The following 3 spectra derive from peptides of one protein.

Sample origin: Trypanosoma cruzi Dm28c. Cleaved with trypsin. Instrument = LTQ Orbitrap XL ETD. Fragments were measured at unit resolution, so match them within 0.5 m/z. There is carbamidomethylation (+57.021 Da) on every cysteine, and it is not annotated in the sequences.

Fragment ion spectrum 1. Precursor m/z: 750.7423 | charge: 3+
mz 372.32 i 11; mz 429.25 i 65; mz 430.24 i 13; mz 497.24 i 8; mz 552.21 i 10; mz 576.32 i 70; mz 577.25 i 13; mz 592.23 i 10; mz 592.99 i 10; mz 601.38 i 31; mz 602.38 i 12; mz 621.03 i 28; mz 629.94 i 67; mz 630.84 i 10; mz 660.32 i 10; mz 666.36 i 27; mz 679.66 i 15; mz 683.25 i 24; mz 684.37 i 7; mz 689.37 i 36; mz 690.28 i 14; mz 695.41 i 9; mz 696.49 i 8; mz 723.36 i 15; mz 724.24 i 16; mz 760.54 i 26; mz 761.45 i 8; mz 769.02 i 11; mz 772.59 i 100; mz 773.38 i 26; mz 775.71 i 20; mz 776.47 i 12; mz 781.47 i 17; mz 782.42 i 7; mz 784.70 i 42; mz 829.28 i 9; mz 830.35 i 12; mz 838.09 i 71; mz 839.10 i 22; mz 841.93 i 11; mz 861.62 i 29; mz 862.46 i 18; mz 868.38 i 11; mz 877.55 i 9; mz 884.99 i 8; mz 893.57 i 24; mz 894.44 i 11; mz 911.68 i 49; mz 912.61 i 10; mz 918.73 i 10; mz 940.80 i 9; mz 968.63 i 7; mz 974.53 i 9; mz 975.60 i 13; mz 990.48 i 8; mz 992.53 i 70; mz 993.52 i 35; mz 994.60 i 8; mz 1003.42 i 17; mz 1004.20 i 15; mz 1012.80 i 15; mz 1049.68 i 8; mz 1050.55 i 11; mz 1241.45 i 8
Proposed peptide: LIGDVANPLVGPDGATAIFGPQK (prob. 99%)
Annotation:
372.32  y3
429.25  y4
430.24  y4 isotope
576.32  y5
577.25  y5 isotope
601.38  y12 2+
629.94  y13 2+
660.32  b14 2+
666.36  b7-NH3
679.66  y14 2+
683.25  b7
684.37  b7 isotope
689.37  y6
690.28  y6 isotope
695.41  b15 2+
760.54  y7
761.45  y7 isotope
772.59  b17-H2O 2+
781.47  b17 2+
784.70  y16 2+
838.09  b18 2+
841.93  y17 2+
861.62  y8
862.46  y8 isotope
893.57  b9
894.44  b9 isotope
911.68  b19 2+
974.53  b10-H2O
992.53  b10
993.52  b10 isotope
1012.80  y21 2+
1049.68  b11

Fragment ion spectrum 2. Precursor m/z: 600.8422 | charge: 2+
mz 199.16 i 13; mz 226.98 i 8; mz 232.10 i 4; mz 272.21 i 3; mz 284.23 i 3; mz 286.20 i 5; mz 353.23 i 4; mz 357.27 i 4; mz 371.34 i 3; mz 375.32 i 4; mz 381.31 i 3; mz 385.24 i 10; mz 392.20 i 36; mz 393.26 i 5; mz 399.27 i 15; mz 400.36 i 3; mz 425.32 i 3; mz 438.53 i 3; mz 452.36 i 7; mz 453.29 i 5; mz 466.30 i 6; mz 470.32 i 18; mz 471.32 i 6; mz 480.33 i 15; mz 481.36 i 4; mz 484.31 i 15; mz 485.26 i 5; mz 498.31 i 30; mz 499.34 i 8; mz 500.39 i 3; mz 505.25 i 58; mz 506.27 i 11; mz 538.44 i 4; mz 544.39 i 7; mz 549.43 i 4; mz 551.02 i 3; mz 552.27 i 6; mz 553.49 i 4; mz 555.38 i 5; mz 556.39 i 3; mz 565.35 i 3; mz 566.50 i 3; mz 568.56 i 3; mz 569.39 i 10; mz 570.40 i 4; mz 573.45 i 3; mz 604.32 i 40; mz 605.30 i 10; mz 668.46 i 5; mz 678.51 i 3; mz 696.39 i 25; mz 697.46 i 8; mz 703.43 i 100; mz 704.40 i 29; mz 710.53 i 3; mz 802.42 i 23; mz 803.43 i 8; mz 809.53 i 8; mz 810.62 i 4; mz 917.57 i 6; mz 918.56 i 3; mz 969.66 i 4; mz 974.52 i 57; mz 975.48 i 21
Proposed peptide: LLGDVVVICGR (prob. 99%)
Annotation:
199.16  a2
232.10  y2
284.23  b3
371.34  a4
381.31  b4-H2O
392.20  y3
393.26  y3 isotope
399.27  b4
400.36  b4 isotope
470.32  a5
480.33  b5-H2O
481.36  b5-H2O isotope
498.31  b5
499.34  b5 isotope
505.25  y4
506.27  y4 isotope
569.39  a6
604.32  y5
605.30  y5 isotope
668.46  a7
678.51  b7-H2O
696.39  b7
697.46  b7 isotope
703.43  y6
704.40  y6 isotope
802.42  y7
803.43  y7 isotope
809.53  b8
810.62  b8 isotope
917.57  y8
918.56  y8 isotope
969.66  b9
974.52  y9
975.48  y9 isotope

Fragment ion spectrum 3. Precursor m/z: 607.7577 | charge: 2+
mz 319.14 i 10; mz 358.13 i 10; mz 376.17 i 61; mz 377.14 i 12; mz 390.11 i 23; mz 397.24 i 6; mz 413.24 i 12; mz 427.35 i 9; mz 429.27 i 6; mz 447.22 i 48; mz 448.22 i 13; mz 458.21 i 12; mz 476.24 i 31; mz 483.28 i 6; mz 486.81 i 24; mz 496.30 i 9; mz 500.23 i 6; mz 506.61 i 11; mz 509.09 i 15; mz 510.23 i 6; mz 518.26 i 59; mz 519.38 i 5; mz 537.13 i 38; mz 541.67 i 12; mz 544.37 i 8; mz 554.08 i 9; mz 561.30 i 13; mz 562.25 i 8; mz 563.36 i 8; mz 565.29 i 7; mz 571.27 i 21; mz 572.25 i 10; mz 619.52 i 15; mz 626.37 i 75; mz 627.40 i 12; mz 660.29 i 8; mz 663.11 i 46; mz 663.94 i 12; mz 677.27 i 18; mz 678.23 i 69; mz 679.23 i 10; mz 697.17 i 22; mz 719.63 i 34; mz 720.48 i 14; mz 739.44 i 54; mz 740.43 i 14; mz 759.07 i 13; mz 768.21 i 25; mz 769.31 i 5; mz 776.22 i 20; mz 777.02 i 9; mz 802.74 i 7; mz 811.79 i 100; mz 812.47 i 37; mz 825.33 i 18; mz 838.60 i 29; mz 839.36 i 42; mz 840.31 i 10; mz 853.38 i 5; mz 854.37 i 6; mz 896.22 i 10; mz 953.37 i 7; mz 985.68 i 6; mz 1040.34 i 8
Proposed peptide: [Gln->pyro-Glu]-QMFFCAAGGSR (prob. 99%)
Annotation:
319.14  y3
358.13  y4-H2O
376.17  y4
377.14  y4 isotope
390.11  b3
413.24  y8 2+
429.27  y5-H2O
447.22  y5
448.22  y5 isotope
486.81  y9 2+
500.23  y6-H2O
509.09  a4
518.26  y6
519.38  y6 isotope
537.13  b4
660.29  y7-H2O
678.23  y7
697.17  b5
768.21  b6
769.31  b6 isotope
825.33  y8
839.36  b7
840.31  b7 isotope
896.22  b8
953.37  b9
1040.34  b10

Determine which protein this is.
Glycerate kinase (TCDM_06036, V5AXK4).

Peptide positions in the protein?
QMFFCAAGGSR (246-256), LIGDVANPLVGPDGATAIFGPQK (266-288), LLGDVVVICGR (424-434).

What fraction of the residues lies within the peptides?
That is 45 of 525 residues, so 9%.